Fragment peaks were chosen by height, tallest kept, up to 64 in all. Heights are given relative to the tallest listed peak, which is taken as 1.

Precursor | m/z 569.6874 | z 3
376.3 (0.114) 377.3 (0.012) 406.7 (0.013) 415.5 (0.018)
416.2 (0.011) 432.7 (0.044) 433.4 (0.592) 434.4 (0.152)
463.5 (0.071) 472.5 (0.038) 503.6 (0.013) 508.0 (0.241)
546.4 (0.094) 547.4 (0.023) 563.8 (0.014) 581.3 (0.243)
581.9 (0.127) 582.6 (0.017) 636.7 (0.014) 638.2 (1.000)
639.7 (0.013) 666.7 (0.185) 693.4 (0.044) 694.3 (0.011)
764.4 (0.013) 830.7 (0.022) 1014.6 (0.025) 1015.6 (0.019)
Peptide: [TMT6plex]-GIESLTIAFLGK[TMT6plex], 99%
Theoretical neutral mass: 1706.0384 Da; Protein: DNA damage-binding protein 1 (PAPYR_6140, A0ABQ8UL21); Organism: Paratrimastix pyriformis; Neutral mass: 1706.040 Da; Stretches of unproven order: G1-I7
Interpreted peaks: 638.2 b10^2; 433.4 y2; 581.3 b9^2; 508.0 b8^2; 666.7 b11^2; 434.4 y2 isotope; 376.3 y1; 546.4 y3; 463.5 b7-18^2; 693.4 y4; 472.5 b7^2; 1014.6 b8; 547.4 y3 isotope; 1015.6 b8 isotope; 764.4 y5; 377.3 y1 isotope; 694.3 y4 isotope

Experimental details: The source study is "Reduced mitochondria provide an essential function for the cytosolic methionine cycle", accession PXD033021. The sample analysed here came from Paratrimastix pyriformis. Experimental condition: material: cells; tmt channels: differential centrifugation subcellular fractions (LOPIT). Digestion was done with trypsin. Acquired on Orbitrap Fusion with CID. Fragment tolerance: 0.5 m/z.